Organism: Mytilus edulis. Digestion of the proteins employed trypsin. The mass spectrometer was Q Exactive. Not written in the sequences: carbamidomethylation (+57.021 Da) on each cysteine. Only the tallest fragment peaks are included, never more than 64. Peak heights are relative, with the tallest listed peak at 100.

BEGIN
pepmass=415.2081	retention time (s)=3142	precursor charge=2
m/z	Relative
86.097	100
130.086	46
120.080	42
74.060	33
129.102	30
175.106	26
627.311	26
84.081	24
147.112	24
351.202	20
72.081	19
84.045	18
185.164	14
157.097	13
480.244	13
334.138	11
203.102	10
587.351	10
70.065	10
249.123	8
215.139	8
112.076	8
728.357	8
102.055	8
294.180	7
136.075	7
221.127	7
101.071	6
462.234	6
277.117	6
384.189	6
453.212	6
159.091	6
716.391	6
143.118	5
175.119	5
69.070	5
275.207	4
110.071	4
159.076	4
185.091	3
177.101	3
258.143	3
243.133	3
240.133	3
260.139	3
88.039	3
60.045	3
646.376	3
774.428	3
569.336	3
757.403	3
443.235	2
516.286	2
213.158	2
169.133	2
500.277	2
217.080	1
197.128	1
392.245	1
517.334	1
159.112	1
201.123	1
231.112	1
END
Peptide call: TTFEGFK
Certainty: 0.99
Monoisotopic mass: 828.4018 Da
Precursor error: -0.1 ppm
Share of listed intensity explained: 53%
Backbone bonds with an ion: 6 of 6
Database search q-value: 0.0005
From protein: Long-chain-fatty-acid--CoA ligase (MEDL_50360, A0A8S3U202)
Residues: 75-81
Organism: Mytilus edulis
Measured neutral mass: 828.402 Da
Residues the ladder does not order: none
What each peak is:
130.086 y1-NH3
120.080 Imm-F
74.060 a1
129.102 y1-H2O
175.106 a2
627.311 y5
84.081 Imm-K-NH3
147.112 y1
351.202 y3
84.045 Imm-E-H2O
480.244 y4
334.138 int FEG
203.102 b2
728.357 y6
102.055 Imm-E
294.180 y2
462.234 y4-H2O
185.091 b2-H2O